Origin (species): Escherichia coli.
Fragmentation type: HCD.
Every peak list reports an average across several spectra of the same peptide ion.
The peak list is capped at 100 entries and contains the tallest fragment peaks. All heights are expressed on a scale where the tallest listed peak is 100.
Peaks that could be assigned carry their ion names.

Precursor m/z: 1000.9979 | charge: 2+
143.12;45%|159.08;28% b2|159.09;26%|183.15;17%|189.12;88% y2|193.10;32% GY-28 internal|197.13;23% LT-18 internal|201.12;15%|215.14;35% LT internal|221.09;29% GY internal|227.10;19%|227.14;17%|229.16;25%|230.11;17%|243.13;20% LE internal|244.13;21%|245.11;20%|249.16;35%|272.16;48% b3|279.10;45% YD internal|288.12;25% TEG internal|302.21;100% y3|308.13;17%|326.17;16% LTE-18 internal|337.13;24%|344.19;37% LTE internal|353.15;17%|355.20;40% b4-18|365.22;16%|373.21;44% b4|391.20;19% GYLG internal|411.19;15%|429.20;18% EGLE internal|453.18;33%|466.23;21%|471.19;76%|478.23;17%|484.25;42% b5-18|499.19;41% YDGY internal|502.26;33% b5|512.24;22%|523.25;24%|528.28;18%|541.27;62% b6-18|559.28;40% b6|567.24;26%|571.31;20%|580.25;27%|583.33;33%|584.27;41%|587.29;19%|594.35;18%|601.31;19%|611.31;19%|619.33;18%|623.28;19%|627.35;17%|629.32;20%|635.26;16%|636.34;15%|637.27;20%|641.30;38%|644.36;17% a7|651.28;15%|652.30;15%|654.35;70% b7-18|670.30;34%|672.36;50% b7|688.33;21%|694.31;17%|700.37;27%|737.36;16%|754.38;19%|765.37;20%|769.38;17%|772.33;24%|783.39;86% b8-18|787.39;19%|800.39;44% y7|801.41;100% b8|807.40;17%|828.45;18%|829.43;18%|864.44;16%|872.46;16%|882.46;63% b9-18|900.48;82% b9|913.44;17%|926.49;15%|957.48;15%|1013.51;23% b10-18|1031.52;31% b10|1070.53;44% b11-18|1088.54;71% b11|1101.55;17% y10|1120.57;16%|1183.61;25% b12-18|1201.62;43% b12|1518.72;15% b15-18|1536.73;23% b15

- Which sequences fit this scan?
  SALTEGLEVMGIYDGYLGL
Probability: 99%

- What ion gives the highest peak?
  The m/z 302.21 peak is y3, meaning the last 3 residues (LGL), charge 1+.